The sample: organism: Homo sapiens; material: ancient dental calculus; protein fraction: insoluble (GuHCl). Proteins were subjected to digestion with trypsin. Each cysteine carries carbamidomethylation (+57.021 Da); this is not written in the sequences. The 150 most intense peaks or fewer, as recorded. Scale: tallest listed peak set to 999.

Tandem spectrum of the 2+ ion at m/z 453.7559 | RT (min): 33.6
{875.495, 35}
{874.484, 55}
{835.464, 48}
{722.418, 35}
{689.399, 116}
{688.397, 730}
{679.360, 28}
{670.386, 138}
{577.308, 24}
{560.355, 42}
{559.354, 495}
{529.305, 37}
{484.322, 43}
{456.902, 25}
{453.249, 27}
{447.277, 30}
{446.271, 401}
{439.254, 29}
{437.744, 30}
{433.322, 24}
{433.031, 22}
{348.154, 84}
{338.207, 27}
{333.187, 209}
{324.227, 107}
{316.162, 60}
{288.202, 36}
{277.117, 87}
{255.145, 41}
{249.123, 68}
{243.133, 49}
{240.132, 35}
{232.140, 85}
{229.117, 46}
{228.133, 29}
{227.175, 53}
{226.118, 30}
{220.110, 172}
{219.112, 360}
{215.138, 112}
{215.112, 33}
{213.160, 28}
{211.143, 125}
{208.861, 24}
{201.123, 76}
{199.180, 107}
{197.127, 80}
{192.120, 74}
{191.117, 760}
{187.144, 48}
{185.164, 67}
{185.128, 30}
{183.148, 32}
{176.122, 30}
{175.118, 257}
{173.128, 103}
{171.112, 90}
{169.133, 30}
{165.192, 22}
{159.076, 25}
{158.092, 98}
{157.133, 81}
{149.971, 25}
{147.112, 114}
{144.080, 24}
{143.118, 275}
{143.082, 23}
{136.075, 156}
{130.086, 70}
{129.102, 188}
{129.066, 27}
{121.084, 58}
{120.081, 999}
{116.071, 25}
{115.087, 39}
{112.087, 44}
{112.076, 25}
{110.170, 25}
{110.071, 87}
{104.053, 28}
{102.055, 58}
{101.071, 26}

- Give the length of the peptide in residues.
  The peptide has 8 residues.

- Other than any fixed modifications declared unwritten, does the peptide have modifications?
  No, there is none to report.

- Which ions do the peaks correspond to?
  175.118  y1 +R
232.140  y2 +G
333.187  y3 +T
446.271  y4 +L
559.354  y5 +L
688.397  y6 +E
835.464  y7 +F
219.112  b2 +AF
348.154  b3 +E
158.092  y1-NH3
215.112  y2-NH3
316.162  y3-NH3
670.386  y6-H2O
191.117  a2
159.076  int TG
187.144  int LT-CO
197.127  int LT-H2O
199.180  int LL-CO
215.138  int LT
227.175  int LL
243.133  int EL
249.123  int FE-CO
277.117  int FE
102.055  immonium E
112.087  immonium R-NH3
120.081  immonium F
121.084  immonium F isotope
176.122  y1 isotope
192.120  a2 isotope
447.277  y4 isotope
560.355  y5 isotope
689.399  y6 isotope

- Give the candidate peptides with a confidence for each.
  {"AFELLTGR": "99%"}

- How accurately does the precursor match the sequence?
  The theoretical m/z is 453.7558, which gives an error of +0.2 ppm.

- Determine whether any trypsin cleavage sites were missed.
  No site was missed.

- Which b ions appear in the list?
  b2 and b3.